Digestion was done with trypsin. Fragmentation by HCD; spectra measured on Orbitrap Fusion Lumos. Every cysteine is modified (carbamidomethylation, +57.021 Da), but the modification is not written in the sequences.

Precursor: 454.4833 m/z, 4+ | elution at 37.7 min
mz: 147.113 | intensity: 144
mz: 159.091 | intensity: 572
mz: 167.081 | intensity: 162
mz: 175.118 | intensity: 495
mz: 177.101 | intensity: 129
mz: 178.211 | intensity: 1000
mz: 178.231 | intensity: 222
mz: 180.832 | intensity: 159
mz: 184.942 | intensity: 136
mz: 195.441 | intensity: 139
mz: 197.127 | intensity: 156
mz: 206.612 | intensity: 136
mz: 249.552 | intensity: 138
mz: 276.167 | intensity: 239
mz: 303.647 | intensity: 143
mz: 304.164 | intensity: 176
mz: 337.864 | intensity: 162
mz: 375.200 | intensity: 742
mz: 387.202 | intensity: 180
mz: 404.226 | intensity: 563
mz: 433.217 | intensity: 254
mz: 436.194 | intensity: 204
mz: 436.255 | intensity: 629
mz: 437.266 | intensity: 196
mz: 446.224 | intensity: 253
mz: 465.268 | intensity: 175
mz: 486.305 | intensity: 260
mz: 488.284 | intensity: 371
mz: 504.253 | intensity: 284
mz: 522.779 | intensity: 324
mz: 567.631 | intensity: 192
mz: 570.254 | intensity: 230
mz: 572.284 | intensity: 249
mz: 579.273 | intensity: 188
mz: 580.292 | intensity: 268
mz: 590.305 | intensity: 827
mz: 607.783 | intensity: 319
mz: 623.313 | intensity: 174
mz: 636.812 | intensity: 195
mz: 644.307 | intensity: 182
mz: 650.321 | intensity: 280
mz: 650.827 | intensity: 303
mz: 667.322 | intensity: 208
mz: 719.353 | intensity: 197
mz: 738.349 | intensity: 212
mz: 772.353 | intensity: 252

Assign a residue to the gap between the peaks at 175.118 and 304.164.
That is a gap of 129.046, so it matches glutamate (E) (residue mass 129.043).

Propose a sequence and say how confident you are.
1) RK[+114.0429]QEDDRDGLLAER	firm

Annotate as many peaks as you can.
y1 = 175.118 | y2 = 304.164 | y3 = 375.200 | y4 = 488.284 | y8^2 = 465.268 | y9^2 = 522.779 | y10^2 = 580.292 | y10^3 = 387.202 | b8^2 = 579.273 | b9^2 = 607.783 | b8-18^2 = 570.254